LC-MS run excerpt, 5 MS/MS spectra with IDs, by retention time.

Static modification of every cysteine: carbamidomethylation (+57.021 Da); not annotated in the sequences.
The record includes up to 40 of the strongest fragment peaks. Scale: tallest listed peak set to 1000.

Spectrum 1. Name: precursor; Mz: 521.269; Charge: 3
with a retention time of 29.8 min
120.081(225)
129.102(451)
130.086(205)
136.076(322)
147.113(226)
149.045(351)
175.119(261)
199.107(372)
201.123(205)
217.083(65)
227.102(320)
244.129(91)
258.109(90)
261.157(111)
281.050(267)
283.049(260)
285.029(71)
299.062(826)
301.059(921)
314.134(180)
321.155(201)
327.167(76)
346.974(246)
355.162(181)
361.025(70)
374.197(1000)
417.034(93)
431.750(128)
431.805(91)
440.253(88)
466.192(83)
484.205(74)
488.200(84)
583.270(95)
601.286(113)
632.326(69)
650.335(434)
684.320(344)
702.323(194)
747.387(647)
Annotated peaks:
147.113  y1
650.335  y6
747.387  y7
374.197  y7++
488.200  b4
601.286  b5
702.323  b6
129.102  y1-H2O
130.086  y1-NH3
632.326  y6-H2O
355.162  b3-H2O
583.270  b5-H2O
684.320  b6-H2O
217.083  a2
314.134  internal-PES
Candidates, best first:
1. DEKDLTIPESSTVK, highly likely, 90%
Modified residues: none
Explained intensity: 42%
Taxon: Homo sapiens

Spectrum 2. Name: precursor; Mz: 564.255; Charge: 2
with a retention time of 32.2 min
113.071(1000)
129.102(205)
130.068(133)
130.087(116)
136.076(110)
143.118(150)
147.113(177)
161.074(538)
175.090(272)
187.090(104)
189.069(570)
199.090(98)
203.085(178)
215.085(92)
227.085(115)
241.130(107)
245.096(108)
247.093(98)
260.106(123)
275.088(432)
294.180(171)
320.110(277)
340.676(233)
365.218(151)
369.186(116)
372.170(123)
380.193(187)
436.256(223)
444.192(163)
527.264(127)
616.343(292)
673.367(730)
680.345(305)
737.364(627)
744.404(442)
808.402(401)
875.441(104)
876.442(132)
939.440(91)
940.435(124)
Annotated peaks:
147.113  y1
294.180  y2
365.218  y3
436.256  y4
680.345  y6
340.676  y6++
737.364  y7
369.186  y7++
808.402  y8
939.440  y9
189.069  b2
320.110  b3
129.102  y1-H2O
130.087  y1-NH3
616.343  y6-CH4SO
673.367  y7-CH4SO
744.404  y8-CH4SO
875.441  y9-CH4SO
161.074  a2
175.090  internal-MA-CO
203.085  internal-MA
245.096  internal-PM[Oxidation]
260.106  internal-MAG
Candidates, best first:
1. GMMAGPM[Oxidation]AAFK, almost certain, 99%
Modified residues: oxidation on M7
Explained intensity: 66%
Taxon: Homo sapiens

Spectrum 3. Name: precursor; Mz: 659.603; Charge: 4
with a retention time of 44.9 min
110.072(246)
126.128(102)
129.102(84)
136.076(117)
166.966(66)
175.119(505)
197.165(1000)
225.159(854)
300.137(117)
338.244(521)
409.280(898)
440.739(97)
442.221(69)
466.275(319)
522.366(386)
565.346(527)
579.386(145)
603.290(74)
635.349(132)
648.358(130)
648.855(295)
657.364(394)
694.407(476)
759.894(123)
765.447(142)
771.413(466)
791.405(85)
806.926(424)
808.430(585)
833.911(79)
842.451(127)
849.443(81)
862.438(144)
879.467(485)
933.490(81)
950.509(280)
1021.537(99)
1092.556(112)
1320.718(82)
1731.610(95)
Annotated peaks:
175.119  y1
466.275  y3
565.346  y4
808.430  y6
879.467  y7
950.509  y8
1021.537  y9
759.894  y14++
791.405  y6-NH3
862.438  y7-NH3
933.490  y8-NH3
300.137  internal-PMA
110.072  Imm-H
136.076  Imm-Y
Candidates, best first:
1. [Acetyl]-LAIALGDAVNHPTPMAAAANEVYKR, highly likely, 90%
Modified residues: acetylation on the N-terminus
Explained intensity: 34%
Taxon: Homo sapiens

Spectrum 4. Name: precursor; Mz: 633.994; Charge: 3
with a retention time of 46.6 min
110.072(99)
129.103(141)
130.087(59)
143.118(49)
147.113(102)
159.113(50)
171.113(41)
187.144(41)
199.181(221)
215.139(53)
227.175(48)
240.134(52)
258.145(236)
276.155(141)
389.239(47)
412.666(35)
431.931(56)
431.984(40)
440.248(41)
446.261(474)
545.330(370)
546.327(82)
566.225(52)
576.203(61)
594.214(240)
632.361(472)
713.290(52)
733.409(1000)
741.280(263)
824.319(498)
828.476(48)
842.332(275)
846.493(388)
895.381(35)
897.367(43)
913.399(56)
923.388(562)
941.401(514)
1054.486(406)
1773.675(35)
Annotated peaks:
147.113  y1
276.155  y2
389.239  y3
446.261  y4
545.330  y5
632.361  y6
733.409  y7
846.493  y8
594.214  b5
741.280  b6
842.332  b7
941.401  b8
1054.486  b9
129.103  y1-H2O
130.087  y1-NH3
258.145  y2-H2O
828.476  y8-H2O
576.203  b5-H2O
824.319  b7-H2O
412.666  b7-H2O++
923.388  b8-H2O
713.290  a6
913.399  a8
143.118  internal-GL-CO
171.113  internal-GL
187.144  internal-IT-CO
199.181  internal-II-CO
215.139  internal-IT
227.175  internal-II
110.072  Imm-H
Candidates, best first:
1. [Gln->pyro-Glu]-QDETHFTVIITSVGLEK, almost certain, 99%
Modified residues: cyclisation to pyroglutamate on the N-terminus
Explained intensity: 94%
Taxon: Homo sapiens

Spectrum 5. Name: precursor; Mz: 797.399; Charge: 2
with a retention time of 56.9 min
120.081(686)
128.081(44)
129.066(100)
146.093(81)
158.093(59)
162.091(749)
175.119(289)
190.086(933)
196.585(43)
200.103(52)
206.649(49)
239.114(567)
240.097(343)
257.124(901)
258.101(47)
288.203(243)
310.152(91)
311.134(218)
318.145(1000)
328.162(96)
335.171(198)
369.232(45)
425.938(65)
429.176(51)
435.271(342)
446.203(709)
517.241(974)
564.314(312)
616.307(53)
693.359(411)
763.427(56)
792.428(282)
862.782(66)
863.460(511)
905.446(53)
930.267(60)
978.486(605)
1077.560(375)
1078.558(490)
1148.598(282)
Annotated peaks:
175.119  y1
288.203  y2
435.271  y3
564.314  y4
693.359  y5
792.428  y6
863.460  y7
978.486  y8
1077.560  y9
1148.598  y10
190.086  b1
318.145  b2
446.203  b3
517.241  b4
616.307  b5
158.093  y1-NH3
429.176  b3-NH3
162.091  a1
200.103  internal-QA
257.124  internal-QQ
328.162  internal-QQA
120.081  Imm-F
1078.558  y9 iso1
Candidates, best first:
1. [Acetyl]-FQQAVDAVEEFLR, almost certain, 99%
Modified residues: acetylation on the N-terminus
Explained intensity: 83%
Taxon: Homo sapiens

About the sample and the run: Taxonomy: Homo sapiens. Protease used: trypsin. Method used for fragmentation: HCD.